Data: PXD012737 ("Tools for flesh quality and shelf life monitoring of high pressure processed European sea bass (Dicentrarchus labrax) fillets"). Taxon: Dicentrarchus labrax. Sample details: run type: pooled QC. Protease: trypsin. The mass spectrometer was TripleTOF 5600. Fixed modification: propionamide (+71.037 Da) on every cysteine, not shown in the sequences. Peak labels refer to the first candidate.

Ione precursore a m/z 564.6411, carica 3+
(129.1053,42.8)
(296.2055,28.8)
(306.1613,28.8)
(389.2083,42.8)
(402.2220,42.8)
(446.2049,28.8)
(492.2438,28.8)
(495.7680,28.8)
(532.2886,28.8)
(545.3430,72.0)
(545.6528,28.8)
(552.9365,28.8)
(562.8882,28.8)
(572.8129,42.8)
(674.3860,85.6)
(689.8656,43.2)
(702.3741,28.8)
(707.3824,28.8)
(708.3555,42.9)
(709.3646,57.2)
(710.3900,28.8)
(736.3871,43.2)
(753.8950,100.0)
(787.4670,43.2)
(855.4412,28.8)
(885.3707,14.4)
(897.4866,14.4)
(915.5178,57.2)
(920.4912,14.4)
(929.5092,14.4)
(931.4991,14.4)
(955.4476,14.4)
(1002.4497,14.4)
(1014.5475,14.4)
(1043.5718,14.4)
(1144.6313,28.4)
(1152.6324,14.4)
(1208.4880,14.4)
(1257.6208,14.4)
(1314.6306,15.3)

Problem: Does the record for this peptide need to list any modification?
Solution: Modifications to report: none.

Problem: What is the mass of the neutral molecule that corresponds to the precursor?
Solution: Computed: 1690.901 Da. Method: (m/z − 1.00728) × 3.

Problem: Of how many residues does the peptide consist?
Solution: 14 amino acid residues.

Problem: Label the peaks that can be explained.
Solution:
545.3430	y4
674.3860	y5 +E
787.4670	y6 +I
915.5178	y7 +Q
1043.5718	y8 +Q
1144.6313	y9 +T
572.8129	y9(2+)
689.8656	y11(2+) +AY
753.8950	y12(2+) +Q

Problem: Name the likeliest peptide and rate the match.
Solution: GKQAYTQQIEELKR
Match confidence: 99%

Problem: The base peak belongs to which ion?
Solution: What appears at m/z 753.8950 is y12(2+), namely the last 12 residues (QAYTQQIEELKR), charge 2+.